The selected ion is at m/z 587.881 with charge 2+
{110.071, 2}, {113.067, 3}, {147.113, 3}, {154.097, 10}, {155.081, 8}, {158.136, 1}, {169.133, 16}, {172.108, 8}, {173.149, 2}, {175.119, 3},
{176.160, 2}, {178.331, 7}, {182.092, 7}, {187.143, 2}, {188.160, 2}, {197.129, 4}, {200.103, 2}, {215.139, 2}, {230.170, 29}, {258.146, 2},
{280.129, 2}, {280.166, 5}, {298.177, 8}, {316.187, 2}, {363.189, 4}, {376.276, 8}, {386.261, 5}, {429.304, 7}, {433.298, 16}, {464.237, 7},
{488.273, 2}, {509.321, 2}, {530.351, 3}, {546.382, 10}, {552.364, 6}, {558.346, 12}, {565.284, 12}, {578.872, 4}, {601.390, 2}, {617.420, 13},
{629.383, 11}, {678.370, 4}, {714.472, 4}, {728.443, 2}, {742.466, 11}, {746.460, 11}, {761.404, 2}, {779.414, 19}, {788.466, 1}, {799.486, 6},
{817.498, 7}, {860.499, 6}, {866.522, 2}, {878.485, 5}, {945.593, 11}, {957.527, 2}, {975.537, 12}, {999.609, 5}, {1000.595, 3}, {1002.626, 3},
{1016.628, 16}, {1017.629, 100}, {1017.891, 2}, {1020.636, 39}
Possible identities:
- AK[TMT6plex]EALGK[TMT6plex] (confidence 99%)
Modified residues: a TMT 6/10/11-plex tag on K2 and a TMT 6/10/11-plex tag on K7 | Chemical formula: C47[13C]8H97N11[15N]2O14 | Intensity explained: 29% | Backbone bonds with an ion: 6 of 6 | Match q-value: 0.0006 | From protein: Lupus La protein (SSB, P05455) | Protein positions: 279-285 | Stretches of unproven order: none
Labelled peaks:
- 230.170: intact tag
- 433.298: y2
- 617.420: y4
- 558.346: b3
- 742.466: b5
- 629.383: b4
- 746.460: y5
- 546.382: y3
- 376.276: y1
- 429.304: b2
- 799.486: b6
- 552.364: y6++
- 714.472: a5
- 578.872: parent-H2O++
- 530.351: a3
- 601.390: a4

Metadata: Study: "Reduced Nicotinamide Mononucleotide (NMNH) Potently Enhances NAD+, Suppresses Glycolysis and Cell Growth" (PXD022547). Biological source: Homo sapiens. The sample: material: cultured cells. Digestion was done with trypsin. Instrument: Orbitrap Fusion Lumos (fragmentation by HCD).